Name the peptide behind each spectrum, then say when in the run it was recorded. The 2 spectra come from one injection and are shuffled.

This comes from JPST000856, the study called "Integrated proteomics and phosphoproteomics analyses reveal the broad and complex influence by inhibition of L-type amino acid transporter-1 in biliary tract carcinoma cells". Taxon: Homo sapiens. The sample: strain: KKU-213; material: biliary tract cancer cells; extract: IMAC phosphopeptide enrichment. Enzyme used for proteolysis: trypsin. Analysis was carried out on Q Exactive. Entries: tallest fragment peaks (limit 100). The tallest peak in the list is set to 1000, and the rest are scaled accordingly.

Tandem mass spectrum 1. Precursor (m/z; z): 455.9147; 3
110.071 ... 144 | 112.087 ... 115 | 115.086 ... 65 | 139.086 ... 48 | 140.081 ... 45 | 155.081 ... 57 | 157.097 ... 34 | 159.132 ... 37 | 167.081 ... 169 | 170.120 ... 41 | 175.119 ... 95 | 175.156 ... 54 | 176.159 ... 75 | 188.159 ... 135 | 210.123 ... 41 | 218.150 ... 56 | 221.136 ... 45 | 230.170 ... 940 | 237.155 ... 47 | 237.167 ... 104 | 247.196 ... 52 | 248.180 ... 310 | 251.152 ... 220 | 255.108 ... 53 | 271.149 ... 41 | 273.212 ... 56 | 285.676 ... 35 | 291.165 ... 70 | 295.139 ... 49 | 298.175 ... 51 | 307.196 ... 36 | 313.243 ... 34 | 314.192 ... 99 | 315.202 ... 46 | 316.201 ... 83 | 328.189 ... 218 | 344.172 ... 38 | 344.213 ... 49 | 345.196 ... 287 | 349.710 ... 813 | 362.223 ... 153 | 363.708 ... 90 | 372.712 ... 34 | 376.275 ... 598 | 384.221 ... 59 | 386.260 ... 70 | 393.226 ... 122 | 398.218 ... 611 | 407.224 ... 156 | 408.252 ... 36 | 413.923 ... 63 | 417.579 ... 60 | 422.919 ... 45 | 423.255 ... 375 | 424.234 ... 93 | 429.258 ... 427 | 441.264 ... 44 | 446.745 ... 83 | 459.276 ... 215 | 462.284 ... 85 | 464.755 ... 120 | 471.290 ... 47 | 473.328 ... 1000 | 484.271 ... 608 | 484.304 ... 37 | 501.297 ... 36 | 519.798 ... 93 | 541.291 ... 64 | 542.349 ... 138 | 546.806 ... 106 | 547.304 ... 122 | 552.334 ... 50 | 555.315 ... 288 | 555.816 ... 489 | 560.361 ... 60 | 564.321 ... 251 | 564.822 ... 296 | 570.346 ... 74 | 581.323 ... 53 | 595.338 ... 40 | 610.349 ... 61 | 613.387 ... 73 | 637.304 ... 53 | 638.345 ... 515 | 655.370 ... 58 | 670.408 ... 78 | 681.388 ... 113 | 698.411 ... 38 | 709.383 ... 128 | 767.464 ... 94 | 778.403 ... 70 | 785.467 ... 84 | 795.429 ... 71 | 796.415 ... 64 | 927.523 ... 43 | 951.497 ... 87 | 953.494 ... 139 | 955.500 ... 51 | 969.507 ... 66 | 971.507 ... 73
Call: (tmt)-DRPGAS(ph)PK(tmt) - very strong, 99%
Matched peaks: 473.328 -> y2, 230.170 -> intact tag, 398.218 -> b6-H3PO4²⁺, 484.271 -> b2-NH3, 376.275 -> y1, 638.345 -> b4-NH3, 423.255 -> precursor-H3PO4³⁺, 345.196 -> b1, 251.152 -> b2²⁺, 328.189 -> b4²⁺, 542.349 -> y3-H3PO4, 709.383 -> b5-NH3, 112.087 -> imm(R-NH3), 237.167 -> y2²⁺, 767.464 -> y6-H3PO4, 363.708 -> b5²⁺, 462.284 -> y7-H3PO4²⁺, 446.745 -> b7-H3PO4²⁺, 670.408 -> y5-H3PO4, 613.387 -> y4-H3PO4, 795.429 -> b6-H3PO4, 291.165 -> b3-NH3²⁺, 655.370 -> b4, 581.323 -> b3-NH3, 501.297 -> b2, 307.196 -> y4-H3PO4²⁺
RT: 32.5 min

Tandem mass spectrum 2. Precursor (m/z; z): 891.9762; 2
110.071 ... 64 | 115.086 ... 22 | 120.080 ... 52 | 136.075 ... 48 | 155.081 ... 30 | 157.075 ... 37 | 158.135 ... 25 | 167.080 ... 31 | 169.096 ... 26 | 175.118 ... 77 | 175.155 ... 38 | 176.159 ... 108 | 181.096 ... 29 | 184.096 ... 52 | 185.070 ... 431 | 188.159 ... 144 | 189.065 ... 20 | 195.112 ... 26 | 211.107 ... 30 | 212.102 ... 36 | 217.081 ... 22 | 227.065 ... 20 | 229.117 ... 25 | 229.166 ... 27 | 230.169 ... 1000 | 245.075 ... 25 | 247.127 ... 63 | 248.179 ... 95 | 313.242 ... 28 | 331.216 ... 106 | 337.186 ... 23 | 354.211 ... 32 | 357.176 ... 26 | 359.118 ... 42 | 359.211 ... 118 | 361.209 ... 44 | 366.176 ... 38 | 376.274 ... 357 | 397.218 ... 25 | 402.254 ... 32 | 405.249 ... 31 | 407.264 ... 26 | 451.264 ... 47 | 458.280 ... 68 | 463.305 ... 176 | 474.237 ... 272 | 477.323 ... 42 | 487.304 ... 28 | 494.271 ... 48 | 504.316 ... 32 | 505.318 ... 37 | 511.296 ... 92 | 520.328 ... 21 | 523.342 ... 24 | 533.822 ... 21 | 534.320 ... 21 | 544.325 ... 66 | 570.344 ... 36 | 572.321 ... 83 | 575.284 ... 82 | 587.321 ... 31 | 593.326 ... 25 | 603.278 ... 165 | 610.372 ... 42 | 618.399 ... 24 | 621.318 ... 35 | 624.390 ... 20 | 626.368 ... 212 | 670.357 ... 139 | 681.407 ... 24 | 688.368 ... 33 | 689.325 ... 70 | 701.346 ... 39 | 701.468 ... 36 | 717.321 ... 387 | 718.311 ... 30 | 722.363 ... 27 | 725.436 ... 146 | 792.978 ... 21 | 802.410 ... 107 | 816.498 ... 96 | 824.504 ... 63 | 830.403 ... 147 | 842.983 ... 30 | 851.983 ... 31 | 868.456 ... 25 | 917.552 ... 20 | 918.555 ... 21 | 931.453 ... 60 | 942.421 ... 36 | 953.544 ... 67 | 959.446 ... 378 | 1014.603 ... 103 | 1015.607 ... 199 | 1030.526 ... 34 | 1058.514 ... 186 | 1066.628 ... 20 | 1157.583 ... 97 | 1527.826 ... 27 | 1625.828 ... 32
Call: (tmt)-EDENIEVVYSK(tmt) - very strong, 99%
Matched peaks: 230.169 -> intact tag, 717.321 -> b4, 959.446 -> b6, 376.274 -> y1, 474.237 -> b2, 626.368 -> y3, 1058.514 -> b7, 463.305 -> y2, 603.278 -> b3, 830.403 -> b5, 725.436 -> y4, 359.211 -> b1, 802.410 -> a5, 331.216 -> a1, 1157.583 -> b8, 575.284 -> a3, 689.325 -> a4, 953.544 -> y6, 824.504 -> y5, 931.453 -> a6, 136.075 -> imm(Y), 359.118 -> DEN internal, 942.421 -> b6-NH3, 1030.526 -> a7, 357.176 -> ENI internal, 534.320 -> y7²⁺ iso1, 533.822 -> y7²⁺, 1066.628 -> y7
RT: 63.7 min